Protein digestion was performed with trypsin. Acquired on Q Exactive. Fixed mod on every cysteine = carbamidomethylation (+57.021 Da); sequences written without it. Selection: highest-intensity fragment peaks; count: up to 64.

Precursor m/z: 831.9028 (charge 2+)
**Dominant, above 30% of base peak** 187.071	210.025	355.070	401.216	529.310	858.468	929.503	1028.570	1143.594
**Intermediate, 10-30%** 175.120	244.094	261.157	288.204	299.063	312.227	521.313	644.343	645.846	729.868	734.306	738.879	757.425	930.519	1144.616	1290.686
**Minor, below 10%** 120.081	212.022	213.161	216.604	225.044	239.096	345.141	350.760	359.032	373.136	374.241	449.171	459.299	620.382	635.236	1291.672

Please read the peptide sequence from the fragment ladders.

The precursor ion at m/z 831.9028 carries charge 2+, so its neutral mass is 1661.791 Da.

We read the y series from the C-terminus, starting from water plus a proton (19.018):
y1 175.120: +156.102 = R
y3 401.216: +226.096 = possibly E + P (order not shown)
y4 529.310: +128.094 = K
y5 644.343: +115.033 = D
y6 757.425: +113.082 = L/I
y7 858.468: +101.043 = T
y8 929.503: +71.035 = A
y9 1028.570: +99.067 = V
y10 1143.594: +115.024 = D
Step from the last y ion to MH+: 519.20 = an unassigned stretch

Here is the b series, read from the N-terminus and starting from a proton (1.007):
b? 187.071: +186.064 = possibly W, or A + D, or E + G (order not shown)
b? 244.094: +57.023 = G
b? 373.136: +129.042 = E
b? 635.236: +262.100 = possibly D + F, or M + M (order not shown)
b? 734.306: +99.070 = V

Given the precursor mass, the b ion at 373.136 and the y ion at 1143.594 break bonds that are 147.08 apart: F

Putting the steps together: (186.064 Da)GEFDVATLDK(226.096 Da)R. This is not a full sequence. Leu and Ile weigh the same, so both are written L.

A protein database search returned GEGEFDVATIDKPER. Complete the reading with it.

GE accounts for the 186.064 gap (calc. 186.064).
PE accounts for the 226.096 gap (calc. 226.095).
Total: 1661.790 Da calculated, 1661.791 Da from the precursor.

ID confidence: 99%
Peaks accounted for: y8 929.503, y4 529.310, y7 858.468, y9 1028.570, y10 1143.594, b2 187.071, y3 401.216, y1 175.120, y11 1290.686, y11++ 645.846, y13++ 738.879, y5 644.343, b7 734.306, b3 244.094, y6 757.425, y13-H2O++ 729.868, b4 373.136, a4 345.141, internal-GEFD 449.171, b6 635.236, imm. F 120.081